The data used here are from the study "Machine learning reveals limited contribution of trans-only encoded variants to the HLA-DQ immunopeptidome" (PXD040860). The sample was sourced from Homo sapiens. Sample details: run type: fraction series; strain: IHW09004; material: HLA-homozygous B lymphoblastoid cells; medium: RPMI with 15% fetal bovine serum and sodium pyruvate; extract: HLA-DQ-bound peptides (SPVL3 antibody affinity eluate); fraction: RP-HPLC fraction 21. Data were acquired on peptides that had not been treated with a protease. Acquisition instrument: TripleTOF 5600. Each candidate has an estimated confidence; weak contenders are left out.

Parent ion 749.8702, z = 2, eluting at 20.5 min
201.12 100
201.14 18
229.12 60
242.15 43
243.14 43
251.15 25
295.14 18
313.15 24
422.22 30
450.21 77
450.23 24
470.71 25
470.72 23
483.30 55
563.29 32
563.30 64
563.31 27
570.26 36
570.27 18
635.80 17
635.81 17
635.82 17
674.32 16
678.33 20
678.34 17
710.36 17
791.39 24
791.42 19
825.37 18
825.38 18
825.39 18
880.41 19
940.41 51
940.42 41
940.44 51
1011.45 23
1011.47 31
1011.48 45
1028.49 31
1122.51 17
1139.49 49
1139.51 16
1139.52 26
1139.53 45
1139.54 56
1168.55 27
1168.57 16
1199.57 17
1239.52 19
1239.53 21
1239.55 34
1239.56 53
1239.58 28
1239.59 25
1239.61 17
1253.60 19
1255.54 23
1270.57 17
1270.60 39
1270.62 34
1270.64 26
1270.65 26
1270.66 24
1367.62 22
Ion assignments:
  1270.60 y11
  635.81 y11 2+
  229.12 b2
  678.33 b6
  791.39 b7
  1168.55 b10
  1239.56 b11
  1367.62 b12
  243.14 y2-NH3
  940.44 y8-H2O
  1253.60 y11-NH3
  201.12 a2
  450.21 int. PSQH
  563.29 int. PSQHI
  710.36 int. PSQHIF
Proposed peptide: VEPSQHIFDDAQL
Probability correct: 99%
Modifications: none
Formula: C66H99N17O23
Share of listed intensity explained: 31%
Bonds covered: 6 of 12
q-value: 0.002
Source protein: Regulator of G-protein signaling 20 (RGS20, O76081)
Species: Homo sapiens